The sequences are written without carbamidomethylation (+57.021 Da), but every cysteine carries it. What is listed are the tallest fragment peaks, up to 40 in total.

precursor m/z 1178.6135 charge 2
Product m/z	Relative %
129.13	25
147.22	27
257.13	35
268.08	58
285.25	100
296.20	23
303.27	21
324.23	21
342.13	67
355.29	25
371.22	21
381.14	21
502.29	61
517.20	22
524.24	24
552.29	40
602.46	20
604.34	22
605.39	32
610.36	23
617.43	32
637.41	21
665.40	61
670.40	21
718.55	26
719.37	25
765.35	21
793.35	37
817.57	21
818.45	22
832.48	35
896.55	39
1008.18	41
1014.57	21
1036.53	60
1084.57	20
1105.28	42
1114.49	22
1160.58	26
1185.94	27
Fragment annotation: 147.22 y1 | 502.29 y4 | 617.43 y5 | 817.57 y7 | 718.55 y12++ | 1008.18 y19++ | 1036.53 y20++ | 1105.28 y21++ | 285.25 b2 | 342.13 b3 | 552.29 b5 | 665.40 b6 | 793.35 b8 | 1084.57 b11 | 129.13 y1-H2O | 371.22 y3-H2O | 324.23 b3-H2O | 832.48 b9-H2O | 257.13 a2 | 524.24 a5 | 637.41 a6 | 765.35 a8
Suggested sequence: FHGPIIGAGAYTPEKAEDLIEK
Estimated confidence: firm, 99%
Precursor mass error: +0.6 ppm
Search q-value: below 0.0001
Stretches of unproven order: P4-I5, G7-A8, G9-A10, T12-K15, A16-E17, L19-E21

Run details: This sample is of Salmonella phage SPN3US origin. Sample details: material: cells; medium: M9CA medium with glucose. Protease for the digest: trypsin. Instrument used: Orbitrap Fusion Lumos. MS2 resolution: low (0.5 m/z tolerance).